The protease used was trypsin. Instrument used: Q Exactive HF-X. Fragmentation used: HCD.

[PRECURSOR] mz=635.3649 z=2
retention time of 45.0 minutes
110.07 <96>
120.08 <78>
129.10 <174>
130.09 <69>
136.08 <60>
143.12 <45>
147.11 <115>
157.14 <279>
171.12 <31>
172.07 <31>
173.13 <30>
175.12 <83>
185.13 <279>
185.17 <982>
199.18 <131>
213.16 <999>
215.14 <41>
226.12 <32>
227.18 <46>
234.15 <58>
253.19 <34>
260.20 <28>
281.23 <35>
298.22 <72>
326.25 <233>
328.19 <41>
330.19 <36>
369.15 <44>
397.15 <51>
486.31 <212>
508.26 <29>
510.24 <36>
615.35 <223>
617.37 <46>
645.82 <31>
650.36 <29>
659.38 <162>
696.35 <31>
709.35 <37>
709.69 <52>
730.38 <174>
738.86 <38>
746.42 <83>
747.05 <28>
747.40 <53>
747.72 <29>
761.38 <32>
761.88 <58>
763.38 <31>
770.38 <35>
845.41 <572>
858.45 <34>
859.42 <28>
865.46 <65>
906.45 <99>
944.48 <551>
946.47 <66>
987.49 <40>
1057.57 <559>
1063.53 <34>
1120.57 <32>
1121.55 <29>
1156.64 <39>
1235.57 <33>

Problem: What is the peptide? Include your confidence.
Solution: IVIVDDEPITR
Match confidence: 99%

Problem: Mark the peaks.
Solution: 175.12 y1+, 185.17 a2+, 213.16 b2+, 215.14 internal IT, 326.25 b3+, 328.19 internal IVD, 486.31 y4+, 615.35 y5+, 730.38 y6+, 845.41 y7+, 944.48 y8+, 1057.57 y9+, 1156.64 y10+